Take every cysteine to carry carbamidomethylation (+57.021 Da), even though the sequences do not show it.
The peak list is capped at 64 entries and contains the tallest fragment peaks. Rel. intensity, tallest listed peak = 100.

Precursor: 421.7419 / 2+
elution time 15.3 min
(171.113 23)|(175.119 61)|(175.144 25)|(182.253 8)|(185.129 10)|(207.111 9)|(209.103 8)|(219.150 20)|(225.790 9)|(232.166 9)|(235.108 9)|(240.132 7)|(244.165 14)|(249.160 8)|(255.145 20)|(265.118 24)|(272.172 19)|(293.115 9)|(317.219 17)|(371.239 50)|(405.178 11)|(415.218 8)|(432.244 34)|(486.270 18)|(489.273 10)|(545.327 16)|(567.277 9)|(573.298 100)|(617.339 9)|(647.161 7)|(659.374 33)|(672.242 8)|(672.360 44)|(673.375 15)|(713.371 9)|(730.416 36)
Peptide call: GLVSDVPR
Probability correct: 0.99
Competing matches: none in contention
Mods: none; Theoretical neutral mass: 841.4658 Da; Mass error: +4.1 ppm; Intensity explained: 47%; Cleavages seen: 6 of 7; Protein: Prominin-2 (PROM2, M3YCJ1); Precursor neutral mass: 841.469 Da; Order not fixed by the main ion series: G1-L2
Matched peaks:
| m/z | ion |
|---|---|
| 175.119 | y1 |
| 272.172 | y2 |
| 371.239 | y3 |
| 486.270 | y4 |
| 573.298 | y5 |
| 672.360 | y6 |
| 171.113 | b2 |
| 255.145 | y2-NH3 |
| 415.218 | internal LVSD |

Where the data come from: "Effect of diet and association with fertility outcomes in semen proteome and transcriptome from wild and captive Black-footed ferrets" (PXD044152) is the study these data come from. Species: Mustela nigripes. Recorded for this sample: material: semen (pooled by diet group); method: C18 nanoLC 60 min, Orbitrap Exploris 480, data-dependent acquisition. Peptides were generated by digestion with trypsin.